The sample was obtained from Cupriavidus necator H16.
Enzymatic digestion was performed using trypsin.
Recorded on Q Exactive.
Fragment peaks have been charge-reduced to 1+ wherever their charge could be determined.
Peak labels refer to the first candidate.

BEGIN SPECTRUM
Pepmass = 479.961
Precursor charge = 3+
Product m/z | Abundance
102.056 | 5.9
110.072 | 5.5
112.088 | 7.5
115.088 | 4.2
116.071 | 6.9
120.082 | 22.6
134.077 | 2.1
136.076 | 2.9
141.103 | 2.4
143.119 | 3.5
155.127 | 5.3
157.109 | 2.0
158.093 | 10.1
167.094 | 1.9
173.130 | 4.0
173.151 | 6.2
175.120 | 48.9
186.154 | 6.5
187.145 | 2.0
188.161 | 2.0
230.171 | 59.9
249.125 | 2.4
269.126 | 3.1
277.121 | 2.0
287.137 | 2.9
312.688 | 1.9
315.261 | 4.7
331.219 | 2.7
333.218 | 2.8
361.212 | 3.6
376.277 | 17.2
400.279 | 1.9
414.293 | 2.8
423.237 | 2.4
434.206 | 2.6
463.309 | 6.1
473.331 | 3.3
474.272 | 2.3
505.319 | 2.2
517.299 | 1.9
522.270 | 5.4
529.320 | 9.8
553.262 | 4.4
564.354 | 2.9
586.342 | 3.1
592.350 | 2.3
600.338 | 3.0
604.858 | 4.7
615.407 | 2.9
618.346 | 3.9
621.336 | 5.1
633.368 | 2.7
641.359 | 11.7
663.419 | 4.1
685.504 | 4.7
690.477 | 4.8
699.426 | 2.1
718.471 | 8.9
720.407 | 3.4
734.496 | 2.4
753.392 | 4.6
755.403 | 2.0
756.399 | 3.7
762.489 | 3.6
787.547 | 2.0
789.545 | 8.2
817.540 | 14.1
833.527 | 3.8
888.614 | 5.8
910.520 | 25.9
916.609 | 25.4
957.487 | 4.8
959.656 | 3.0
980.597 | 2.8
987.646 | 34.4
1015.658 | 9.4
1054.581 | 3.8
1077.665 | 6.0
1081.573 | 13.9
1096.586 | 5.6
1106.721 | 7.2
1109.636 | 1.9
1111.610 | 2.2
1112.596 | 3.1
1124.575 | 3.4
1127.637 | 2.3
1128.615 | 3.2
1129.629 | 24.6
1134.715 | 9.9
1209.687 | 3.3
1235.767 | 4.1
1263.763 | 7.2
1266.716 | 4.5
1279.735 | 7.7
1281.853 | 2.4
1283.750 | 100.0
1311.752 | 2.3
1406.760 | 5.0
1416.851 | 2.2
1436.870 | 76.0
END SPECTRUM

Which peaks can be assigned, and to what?
175.120 -> y1+ +R, 522.270 -> y4+ +AFE, 621.336 -> y5+ +V, 720.407 -> y6+ +V, 1077.665 -> y7+ +K(tmt), 361.212 -> b1+ +(tmt)-M, 718.471 -> b2+ +K(tmt), 817.540 -> b3+ +V, 916.609 -> b4+ +V, 987.646 -> b5+ +A, 1134.715 -> b6+ +F, 1263.763 -> b7+ +E, 157.109 -> y1-H2O+, 158.093 -> y1-NH3+, 287.137 -> y2-NH3+, 434.206 -> y3-NH3+, 333.218 -> a1+, 690.477 -> a2+, 789.545 -> a3+, 888.614 -> a4+, 959.656 -> a5+, 1106.721 -> a6+, 1235.767 -> a7+, 102.056 -> E immonium, 112.088 -> R-NH3 immonium, 120.082 -> F immonium, 230.171 -> intact tag

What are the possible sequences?
(tmt)-MK(tmt)VVAFER
P(correct): 99%

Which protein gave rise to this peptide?
Large ribosomal subunit protein bL25 (rplY, Q0KEP9), residues 1 to 8.

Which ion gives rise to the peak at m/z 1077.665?
The peak at m/z 1077.665 comes from y7+, that is, the last 7 residues (KVVAFER), charge 1+.

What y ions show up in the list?
y1, y4, y5, y6 and y7.